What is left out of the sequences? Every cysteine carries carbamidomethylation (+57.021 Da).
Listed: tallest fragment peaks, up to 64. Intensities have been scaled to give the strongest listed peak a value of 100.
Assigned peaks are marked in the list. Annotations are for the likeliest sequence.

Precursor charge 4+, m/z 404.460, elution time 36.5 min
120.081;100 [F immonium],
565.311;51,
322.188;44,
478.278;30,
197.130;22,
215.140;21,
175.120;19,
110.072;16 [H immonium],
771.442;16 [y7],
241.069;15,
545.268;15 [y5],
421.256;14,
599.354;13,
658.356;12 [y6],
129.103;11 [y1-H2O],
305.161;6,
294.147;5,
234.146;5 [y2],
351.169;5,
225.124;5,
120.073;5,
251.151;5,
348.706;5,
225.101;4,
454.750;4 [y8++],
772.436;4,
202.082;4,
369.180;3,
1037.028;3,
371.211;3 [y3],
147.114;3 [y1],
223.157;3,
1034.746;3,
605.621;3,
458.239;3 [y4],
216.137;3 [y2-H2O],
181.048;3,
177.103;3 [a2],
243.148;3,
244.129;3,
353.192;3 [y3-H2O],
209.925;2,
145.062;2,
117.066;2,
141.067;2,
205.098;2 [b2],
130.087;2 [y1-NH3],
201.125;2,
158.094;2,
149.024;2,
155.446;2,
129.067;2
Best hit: FGSNTSLHLLSSHSK
Confidence: high, 90%
Modified residues: none
Bond coverage: 9 of 14
Source protein: Transmembrane protein 200A (TMEM200A, Q86VY9)
Organism: Homo sapiens
Stretches of unproven order: F1-G2, S3-L7

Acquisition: Species: Homo sapiens. Fragmentation by HCD.